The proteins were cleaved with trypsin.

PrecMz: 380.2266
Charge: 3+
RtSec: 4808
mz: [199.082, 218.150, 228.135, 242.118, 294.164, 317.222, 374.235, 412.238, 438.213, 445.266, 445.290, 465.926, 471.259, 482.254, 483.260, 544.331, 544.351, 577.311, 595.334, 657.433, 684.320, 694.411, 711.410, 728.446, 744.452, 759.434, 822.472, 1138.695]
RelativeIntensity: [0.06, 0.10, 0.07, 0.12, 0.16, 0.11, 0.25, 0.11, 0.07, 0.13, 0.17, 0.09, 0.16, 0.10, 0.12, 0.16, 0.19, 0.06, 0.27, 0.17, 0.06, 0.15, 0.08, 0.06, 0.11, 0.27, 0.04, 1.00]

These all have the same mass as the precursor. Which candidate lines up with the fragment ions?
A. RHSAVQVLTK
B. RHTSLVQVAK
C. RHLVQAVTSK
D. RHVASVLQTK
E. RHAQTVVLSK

RHTSLVQVAK, candidate B.

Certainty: 99%
Peak assignments: b5+ 595.334, p-H2O+++ 374.235, y5+ 544.351, y6+ 657.433, b2+ 294.164, b6+ 694.411, y3+ 317.222, y7+ 744.452, y2+ 218.150, b4+ 482.254, b5-H2O+ 577.311, b7+ 822.472